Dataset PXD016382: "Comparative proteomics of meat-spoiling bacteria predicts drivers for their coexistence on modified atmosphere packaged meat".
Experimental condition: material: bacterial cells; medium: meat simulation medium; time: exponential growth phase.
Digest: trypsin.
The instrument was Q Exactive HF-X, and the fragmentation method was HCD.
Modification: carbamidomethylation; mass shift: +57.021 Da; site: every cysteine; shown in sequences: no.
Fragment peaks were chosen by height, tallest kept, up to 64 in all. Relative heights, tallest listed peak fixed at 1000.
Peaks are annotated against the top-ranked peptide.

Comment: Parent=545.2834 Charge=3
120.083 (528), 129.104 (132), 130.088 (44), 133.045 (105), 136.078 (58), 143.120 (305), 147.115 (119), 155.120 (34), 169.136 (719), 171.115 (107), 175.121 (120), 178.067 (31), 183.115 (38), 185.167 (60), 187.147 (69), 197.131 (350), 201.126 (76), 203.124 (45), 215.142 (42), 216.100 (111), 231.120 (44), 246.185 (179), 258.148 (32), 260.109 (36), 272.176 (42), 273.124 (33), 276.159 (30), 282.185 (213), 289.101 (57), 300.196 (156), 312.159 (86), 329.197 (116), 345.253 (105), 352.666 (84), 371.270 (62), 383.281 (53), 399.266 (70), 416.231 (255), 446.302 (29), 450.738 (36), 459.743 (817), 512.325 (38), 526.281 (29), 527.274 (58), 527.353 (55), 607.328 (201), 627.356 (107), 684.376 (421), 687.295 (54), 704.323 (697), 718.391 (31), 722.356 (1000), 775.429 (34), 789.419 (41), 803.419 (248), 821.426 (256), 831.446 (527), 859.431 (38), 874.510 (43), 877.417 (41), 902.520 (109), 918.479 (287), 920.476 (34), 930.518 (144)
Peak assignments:
175.121 y1 +R
272.176 y2 +P
329.197 y3 +G
416.231 y4 +S
704.323 y6 +CQ
352.666 y6 2+
383.281 b3 +RLI
512.325 b4 +E
627.356 b5 +D
684.376 b6 +G
831.446 b7 +F
930.518 b8 +V
526.281 y5-H2O
687.295 y6-NH3
902.520 a8
273.124 internal-QSG
120.083 imm(F)
133.045 imm(C(cam))
Shortlist: {"RLIEDGFVCQSGPR": "very high"}
Formula: C69H112N22O22S
Calculated monoisotopic mass: 1632.8042 Da
Mass error: +14.8 ppm
Bond coverage: 10 of 13
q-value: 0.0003
Protein match: Glyoxalase/bleomycin resistance/extradiol dioxygenase family protein (CKN69_04960, A0A2R8A3W9)
Location: 90-103
Protein's organism: Carnobacterium divergens